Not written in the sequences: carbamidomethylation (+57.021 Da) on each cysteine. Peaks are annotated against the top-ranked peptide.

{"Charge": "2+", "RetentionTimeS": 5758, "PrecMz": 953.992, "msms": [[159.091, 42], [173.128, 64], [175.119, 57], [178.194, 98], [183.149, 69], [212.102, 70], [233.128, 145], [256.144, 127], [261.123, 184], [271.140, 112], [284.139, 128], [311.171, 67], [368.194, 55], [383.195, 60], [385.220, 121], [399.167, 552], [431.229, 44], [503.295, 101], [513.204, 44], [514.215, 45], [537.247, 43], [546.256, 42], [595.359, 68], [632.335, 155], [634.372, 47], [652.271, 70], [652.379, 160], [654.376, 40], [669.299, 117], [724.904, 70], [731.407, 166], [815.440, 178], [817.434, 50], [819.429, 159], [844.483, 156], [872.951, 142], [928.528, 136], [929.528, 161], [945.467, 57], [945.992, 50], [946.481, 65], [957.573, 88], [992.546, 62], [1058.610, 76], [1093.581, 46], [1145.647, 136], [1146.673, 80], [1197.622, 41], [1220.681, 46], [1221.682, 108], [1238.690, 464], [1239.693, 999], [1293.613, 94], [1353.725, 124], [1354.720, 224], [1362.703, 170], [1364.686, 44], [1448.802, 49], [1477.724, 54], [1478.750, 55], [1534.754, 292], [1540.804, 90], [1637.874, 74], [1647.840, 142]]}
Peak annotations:
m/z 399.167: internal-PWD
m/z 1238.690: y11+
m/z 815.440: y7+
m/z 652.379: y6+
m/z 928.528: y8+
m/z 1353.725: y12+
m/z 385.220: y3+
m/z 669.299: b6+
m/z 271.140: b3+
m/z 652.271: b6-NH3+
m/z 595.359: y5+
m/z 311.171: internal-PNV
m/z 368.194: b4+
m/z 634.372: y6-H2O+
m/z 1220.681: y11-H2O+
m/z 537.247: b5-NH3+
m/z 159.091: imm W
Best match: VGNPWDPNVLYGPLHTK
Confidence: 99%
Other contenders: none close
Theoretical neutral mass: 1905.9737 Da
Backbone bonds with an ion: 9 of 16
Protein: Alpha-aminoadipic semialdehyde dehydrogenase (ALDH7A1, P49419)
Position in protein: 359-375
Species: Homo sapiens
Observed mass: 1905.969 Da
Another precursor seems to contribute: YPLGDGCSTLLVETVQR/2 at m/z 954.48, with y1+ 175.119, b2+ 261.123, b4+ 431.229, y4+ 503.295, b5+ 546.256, y5+ 632.335, y6+ 731.407, y8+ 957.573, y10+ 1145.647, y12+ 1362.703, y13+ 1477.724, y14+ 1534.754, y15+ 1647.840

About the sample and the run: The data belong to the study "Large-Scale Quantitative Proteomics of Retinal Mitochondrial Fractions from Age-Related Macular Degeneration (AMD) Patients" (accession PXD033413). Sample source (organism): Homo sapiens. Cleaved with trypsin. Tandem mass spectra were obtained on Orbitrap Fusion Lumos.